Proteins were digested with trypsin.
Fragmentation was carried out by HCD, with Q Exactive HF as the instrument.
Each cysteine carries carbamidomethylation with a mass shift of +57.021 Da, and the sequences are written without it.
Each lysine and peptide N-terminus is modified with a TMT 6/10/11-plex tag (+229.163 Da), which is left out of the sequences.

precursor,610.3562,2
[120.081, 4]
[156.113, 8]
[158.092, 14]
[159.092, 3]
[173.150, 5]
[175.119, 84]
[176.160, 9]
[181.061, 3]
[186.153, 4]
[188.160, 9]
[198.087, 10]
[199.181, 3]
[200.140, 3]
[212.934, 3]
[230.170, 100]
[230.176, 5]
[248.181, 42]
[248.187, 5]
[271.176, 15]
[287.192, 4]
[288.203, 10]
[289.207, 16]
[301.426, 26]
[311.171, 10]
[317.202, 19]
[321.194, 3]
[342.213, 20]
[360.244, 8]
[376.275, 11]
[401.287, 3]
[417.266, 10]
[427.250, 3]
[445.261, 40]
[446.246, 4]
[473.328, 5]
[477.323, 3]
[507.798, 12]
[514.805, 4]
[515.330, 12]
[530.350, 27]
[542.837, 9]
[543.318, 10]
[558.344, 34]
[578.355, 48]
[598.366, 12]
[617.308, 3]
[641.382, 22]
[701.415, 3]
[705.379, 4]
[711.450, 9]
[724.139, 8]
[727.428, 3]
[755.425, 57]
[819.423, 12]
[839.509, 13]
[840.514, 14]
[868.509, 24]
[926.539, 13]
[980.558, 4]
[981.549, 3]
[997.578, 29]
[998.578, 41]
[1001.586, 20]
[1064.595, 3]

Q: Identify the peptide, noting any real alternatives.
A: SQLM[Oxidation]NLIR, 0.99

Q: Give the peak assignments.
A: 230.17 (cleaved tag) | 175.12 (y1) | 755.43 (b5-CH4SO) | 578.36 (parent-CH4SO++) | 445.26 (b2) | 558.34 (b3) | 530.35 (a3) | 868.51 (b6-CH4SO) | 641.38 (b4-CH4SO) | 317.20 (b1) | 289.21 (a1) | 271.18 (y2-NH3) | 840.51 (y7-CH4SO 13C) | 158.09 (y1-NH3) | 839.51 (y7-CH4SO) | 598.37 (y5-CH4SO) | 515.33 (y4) | 819.42 (b5) | 417.27 (a2) | 288.20 (y2) | 711.45 (y6-CH4SO) | 705.38 (b4) | 401.29 (y3) | 427.25 (b2-H2O)

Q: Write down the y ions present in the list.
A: y1, y2, y3 and y4.